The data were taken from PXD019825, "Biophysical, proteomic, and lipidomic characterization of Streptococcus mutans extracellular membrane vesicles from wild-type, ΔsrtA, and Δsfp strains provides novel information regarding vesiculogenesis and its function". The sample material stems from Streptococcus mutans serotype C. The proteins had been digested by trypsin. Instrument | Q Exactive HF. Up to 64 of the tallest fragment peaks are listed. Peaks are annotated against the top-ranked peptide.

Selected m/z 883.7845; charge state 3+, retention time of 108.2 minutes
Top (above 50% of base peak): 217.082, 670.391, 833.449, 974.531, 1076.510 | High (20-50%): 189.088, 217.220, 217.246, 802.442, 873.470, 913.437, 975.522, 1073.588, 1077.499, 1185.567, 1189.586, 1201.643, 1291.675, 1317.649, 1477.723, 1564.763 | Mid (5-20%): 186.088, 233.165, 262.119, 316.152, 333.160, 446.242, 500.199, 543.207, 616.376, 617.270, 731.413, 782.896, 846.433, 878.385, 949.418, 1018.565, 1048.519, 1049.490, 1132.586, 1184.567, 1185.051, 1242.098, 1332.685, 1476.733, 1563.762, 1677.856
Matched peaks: 974.531 -> y9, 1076.510 -> b9, 1189.586 -> b10, 1073.588 -> y10, 873.470 -> y8, 802.442 -> y7, 1201.643 -> y11, 1317.649 -> b11, 913.437 -> b8, 616.376 -> y5, 1332.685 -> y12, 731.413 -> y6, 233.165 -> a2
Candidate: FLASHELDYIQMQVTAADEALRK (99%)
PTMs: none
Molecular formula: C117H185N31O37S
Calculated monoisotopic mass: 2648.3268 Da
Precursor mass error: +1.8 ppm
Matched intensity: 39%
Bonds covered: 11 of 22
Organism: Streptococcus mutans
Likely interfering peptide: SEVSDVFNAVIDGTDATMLSGESANGKYPVEAVR/4 at m/z 882.93, with 217.082 -> b2, 316.152 -> b3, 670.391 -> y6, 833.449 -> y7, 878.385 -> b8, 949.418 -> b9, 1018.565 -> y9, 1476.733 -> y14, 1563.762 -> y15